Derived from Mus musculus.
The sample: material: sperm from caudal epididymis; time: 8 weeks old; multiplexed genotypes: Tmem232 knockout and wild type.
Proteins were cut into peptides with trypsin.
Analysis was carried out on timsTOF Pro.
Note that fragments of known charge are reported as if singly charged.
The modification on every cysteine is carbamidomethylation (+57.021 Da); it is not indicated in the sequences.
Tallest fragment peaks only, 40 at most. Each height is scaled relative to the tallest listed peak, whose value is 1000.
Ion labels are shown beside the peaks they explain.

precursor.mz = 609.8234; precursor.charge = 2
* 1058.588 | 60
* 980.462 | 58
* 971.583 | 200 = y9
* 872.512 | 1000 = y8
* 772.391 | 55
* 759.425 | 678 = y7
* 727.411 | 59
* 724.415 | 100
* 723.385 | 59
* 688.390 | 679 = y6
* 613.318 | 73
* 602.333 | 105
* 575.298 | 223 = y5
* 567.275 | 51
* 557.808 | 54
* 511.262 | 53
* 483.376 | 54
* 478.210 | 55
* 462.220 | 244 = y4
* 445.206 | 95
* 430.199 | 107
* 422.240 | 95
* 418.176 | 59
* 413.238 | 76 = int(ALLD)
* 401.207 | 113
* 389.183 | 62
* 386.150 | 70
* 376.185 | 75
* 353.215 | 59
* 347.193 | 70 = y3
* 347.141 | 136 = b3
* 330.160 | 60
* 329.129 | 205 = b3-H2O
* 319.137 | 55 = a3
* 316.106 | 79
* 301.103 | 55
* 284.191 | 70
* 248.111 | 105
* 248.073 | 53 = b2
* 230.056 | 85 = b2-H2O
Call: CSVLALLDEAK (99%)
PTMs: only the fixed ones | Molecular formula: C52H91N13O18S | Error: -0.3 ppm | Explained intensity: 66% | Cleavages seen: 7 of 10 | Protein's organism: Mus musculus | Measured neutral mass: 1217.632 Da | Residues the ladder does not order: C1-S2, E9-K11